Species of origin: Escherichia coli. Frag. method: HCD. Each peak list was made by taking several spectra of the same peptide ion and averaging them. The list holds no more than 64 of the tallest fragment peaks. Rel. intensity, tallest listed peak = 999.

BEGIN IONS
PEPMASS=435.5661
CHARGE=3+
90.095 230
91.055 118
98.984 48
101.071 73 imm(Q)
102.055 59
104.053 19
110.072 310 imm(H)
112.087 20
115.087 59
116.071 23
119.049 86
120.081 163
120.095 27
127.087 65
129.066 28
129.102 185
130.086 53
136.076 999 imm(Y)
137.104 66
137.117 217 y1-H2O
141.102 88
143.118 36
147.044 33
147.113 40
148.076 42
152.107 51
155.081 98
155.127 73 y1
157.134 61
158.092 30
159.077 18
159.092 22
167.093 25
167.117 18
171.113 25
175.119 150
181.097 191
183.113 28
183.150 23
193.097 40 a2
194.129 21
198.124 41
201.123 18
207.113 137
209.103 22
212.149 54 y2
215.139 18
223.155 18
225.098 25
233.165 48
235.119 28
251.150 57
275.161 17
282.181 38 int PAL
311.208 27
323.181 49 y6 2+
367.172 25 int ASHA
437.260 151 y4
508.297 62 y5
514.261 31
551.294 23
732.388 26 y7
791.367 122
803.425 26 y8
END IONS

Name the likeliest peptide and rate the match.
{"YGPALASHAPQGK[Label:13C(6)15N(2)]": "high"}

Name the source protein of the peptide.
Phosphoribosylformylglycinamidine synthase (purL, P15254), residues 61 to 73.

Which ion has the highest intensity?
mz=136.076; ion=imm(Y); description=the immonium ion of tyrosine